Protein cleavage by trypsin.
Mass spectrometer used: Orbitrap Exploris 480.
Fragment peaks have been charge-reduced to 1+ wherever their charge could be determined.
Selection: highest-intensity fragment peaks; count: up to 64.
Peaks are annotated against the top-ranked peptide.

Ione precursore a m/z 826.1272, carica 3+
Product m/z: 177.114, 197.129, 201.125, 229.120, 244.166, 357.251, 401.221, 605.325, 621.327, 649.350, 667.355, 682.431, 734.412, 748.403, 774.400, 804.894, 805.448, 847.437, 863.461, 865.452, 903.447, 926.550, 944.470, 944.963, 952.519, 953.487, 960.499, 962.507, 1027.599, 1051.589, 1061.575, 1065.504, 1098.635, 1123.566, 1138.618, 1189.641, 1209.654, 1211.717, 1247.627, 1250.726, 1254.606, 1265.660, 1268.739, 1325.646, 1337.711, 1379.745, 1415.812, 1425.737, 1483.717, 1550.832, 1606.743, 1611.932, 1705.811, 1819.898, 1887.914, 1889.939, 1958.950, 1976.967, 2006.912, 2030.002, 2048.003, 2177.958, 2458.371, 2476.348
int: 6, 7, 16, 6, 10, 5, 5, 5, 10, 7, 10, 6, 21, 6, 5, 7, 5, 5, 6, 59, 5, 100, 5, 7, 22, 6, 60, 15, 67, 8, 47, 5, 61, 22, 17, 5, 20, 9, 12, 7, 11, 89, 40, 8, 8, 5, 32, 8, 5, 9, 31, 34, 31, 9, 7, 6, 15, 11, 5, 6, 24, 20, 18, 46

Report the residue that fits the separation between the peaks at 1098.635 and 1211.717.
The gap comes to 113.082. The residue that fits is leucine or isoleucine (L/I), residue mass 113.084.

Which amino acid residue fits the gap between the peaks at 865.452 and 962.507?
That is a gap of 97.055, so it matches proline (P) (residue mass 97.053).

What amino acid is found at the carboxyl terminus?
Lysine, symbol K.

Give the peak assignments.
682.431  y(6)
926.550  y(8)
1027.599  y(9)
1098.635  y(10)
1211.717  y(11)
1268.739  y(12)
1415.812  y(13)
1611.932  y(15)
621.327  b(5)
734.412  b(6)
865.452  b(7)
962.507  b(8)
1061.575  b(9)
1265.660  b(11)
1550.832  b(14)
1250.726  y(12)-18
847.437  b(7)-18
197.129  internal PV
201.125  internal TV
401.221  internal PVFG
667.355  internal PFHIAT

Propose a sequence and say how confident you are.
KYETVIMPVFGIATPFHIATIK - 99%

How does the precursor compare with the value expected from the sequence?
By calculation the m/z is 826.1273, which means an error of -0.1 ppm.

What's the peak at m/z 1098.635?
The annotation at m/z 1098.635 is y(10), which stands for the last 10 residues (ATPFHIATIK), charge 1+.